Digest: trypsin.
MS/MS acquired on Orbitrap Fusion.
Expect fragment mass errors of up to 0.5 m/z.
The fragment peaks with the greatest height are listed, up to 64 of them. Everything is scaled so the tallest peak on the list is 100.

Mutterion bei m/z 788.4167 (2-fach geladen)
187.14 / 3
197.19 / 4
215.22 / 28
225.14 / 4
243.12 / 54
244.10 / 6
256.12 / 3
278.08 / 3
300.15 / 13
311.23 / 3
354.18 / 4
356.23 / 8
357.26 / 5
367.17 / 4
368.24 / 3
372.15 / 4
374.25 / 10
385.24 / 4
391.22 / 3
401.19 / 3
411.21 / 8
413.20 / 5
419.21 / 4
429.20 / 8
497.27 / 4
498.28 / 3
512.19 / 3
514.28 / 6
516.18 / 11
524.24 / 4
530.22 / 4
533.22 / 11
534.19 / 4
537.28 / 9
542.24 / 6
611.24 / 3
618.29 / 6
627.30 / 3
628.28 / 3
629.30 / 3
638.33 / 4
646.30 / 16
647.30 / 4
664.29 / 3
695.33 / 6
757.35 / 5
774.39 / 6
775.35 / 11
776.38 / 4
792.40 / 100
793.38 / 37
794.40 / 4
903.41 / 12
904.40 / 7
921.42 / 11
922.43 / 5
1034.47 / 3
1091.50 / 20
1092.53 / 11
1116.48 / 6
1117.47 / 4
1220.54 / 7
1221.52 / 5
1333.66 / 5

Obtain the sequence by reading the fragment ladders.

The neutral mass of the precursor (m/z 788.4167, 2+) is 1574.819 Da.

y series read C-terminus first; origin at water plus a proton (19.018):
y 374.25: +355.23 = an unresolved gap
y 537.28: +163.03 = Y
y 638.33: +101.05 = T
y 695.33: +57.00 = G
y 792.40: +97.07 = P
y 921.42: +129.02 = E
y 1034.47: +113.05 = L/I
y 1091.50: +57.03 = G
y 1220.54: +129.04 = E
y 1333.66: +113.12 = L/I
Final y -> MH+: 242.17 = a mass that would fit E + L/I, or K/Q + N

Beginning at a proton (1.007), read the b ions from the N-terminus:
b2 243.12: +242.11 = a mass that would fit E + L/I, or K/Q + N
b3 356.23: +113.11 = L/I
b 542.24: +186.01 = a mass that would fit W, or A + D, or E + G, or S + V

Partial sequence: <gap 242.11>LEGLEPGTY<gap 355.23>. Leu and Ile weigh the same, so both are written L.

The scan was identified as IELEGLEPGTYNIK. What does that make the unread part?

IE accounts for the 242.11 gap (calc. 242.127).
NIK accounts for the 355.23 gap (calc. 355.222).
Total: 1574.819 Da calculated, 1574.819 Da from the precursor.

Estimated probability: 0.99
Marked peaks:
374.25 → y3
537.28 → y4
638.33 → y5
695.33 → y6
792.40 → y7
921.42 → y8
1034.47 → y9
1091.50 → y10
1220.54 → y11
1333.66 → y12
243.12 → b2
356.23 → b3
542.24 → b5
774.39 → y7-H2O
775.35 → y7-NH3
903.41 → y8-H2O
225.14 → b2-H2O
524.24 → b5-H2O
215.22 → a2
514.28 → a5
627.30 → a6
776.38 → y7-NH3 isotope
793.38 → y7 isotope
922.43 → y8 isotope
1092.53 → y10 isotope
1221.52 → y11 isotope